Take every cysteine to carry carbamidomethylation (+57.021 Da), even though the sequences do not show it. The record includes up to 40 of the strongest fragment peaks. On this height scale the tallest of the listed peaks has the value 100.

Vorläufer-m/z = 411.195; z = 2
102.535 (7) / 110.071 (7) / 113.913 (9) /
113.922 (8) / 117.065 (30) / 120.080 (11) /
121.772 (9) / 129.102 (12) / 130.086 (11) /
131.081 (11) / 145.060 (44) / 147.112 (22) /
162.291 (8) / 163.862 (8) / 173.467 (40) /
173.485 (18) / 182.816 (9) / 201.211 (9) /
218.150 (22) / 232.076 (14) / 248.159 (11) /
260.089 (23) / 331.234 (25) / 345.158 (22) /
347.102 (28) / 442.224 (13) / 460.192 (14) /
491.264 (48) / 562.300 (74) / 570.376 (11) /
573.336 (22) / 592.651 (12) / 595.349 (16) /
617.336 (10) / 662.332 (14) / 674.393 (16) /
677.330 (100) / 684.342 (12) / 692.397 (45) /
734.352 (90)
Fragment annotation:
y1 +K: 147.112
y2 +A: 218.150
y3 +I: 331.234
y4 +C: 491.264
y5 +A: 562.300
y6 +D: 677.330
y7 +G: 734.352
b2 +SG: 145.060
b3 +D: 260.089
y1-H2O: 129.102
y1-NH3: 130.086
a2: 117.065
int AC: 232.076
int ACI: 345.158
int DAC: 347.102
Putative IDs:
- SGDACIAK [0.99]
Modified residues: only the fixed ones
Monoisotopic mass: 820.3749 Da
Measured neutral mass: 820.375 Da
Order not fixed by the main ion series: none

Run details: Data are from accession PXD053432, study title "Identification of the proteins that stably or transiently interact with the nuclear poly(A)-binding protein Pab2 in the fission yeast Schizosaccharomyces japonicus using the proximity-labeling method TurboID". The sample analysed here came from Schizosaccharomyces japonicus. The study asks which proteins stably or transiently associate with the nuclear poly(A)-binding protein Pab2 in fission yeast Schizosaccharomyces japonicus, as part of work on Pab2's role in centromeric heterochromatin. Biotinylated proteins from a strain expressing Pab2-TurboID were compared with those from the untagged parental strain. Experimental condition: material: vegetative cells; genotype: parental strain (untagged); treatment: no bait (parental control); extract: streptavidin enrichment of biotinylated proteins. The digest was prepared with trypsin. How were the spectra acquired? On Orbitrap Fusion, using HCD.